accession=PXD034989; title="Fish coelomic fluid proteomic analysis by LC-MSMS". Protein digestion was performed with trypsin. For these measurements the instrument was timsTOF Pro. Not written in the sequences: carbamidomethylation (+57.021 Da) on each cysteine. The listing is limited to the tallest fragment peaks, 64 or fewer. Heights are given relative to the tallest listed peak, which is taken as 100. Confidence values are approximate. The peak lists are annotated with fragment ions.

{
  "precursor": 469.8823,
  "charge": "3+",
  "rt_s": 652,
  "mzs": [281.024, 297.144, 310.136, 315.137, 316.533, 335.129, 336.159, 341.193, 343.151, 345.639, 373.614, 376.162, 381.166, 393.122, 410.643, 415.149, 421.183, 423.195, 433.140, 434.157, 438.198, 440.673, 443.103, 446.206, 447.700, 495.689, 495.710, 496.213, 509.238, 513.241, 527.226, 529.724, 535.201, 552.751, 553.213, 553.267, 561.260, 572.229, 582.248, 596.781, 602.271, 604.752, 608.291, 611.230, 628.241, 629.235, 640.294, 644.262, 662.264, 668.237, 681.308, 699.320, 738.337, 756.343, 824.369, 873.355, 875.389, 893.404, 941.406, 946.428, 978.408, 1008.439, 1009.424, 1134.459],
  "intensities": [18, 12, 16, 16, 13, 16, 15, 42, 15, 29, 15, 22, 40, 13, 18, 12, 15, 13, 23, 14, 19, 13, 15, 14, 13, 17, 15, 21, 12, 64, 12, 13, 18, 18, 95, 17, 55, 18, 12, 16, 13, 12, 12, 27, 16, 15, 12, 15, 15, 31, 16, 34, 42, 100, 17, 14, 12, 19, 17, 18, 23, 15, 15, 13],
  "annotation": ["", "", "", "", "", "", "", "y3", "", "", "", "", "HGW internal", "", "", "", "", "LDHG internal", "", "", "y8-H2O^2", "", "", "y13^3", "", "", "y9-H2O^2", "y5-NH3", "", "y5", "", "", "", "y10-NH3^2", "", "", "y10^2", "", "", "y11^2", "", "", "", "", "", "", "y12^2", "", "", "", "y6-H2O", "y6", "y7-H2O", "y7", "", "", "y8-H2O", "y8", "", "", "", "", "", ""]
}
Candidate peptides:
1. AGSALDHGWGDHGK - 99%
Precursor mass error: -5.4 ppm
Share of listed intensity explained: 40%
Cleavages seen: 9 of 13
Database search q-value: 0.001
Neutral mass: 1406.625 Da
Stretches of unproven order: L5-D6, G10-D11, H12-K14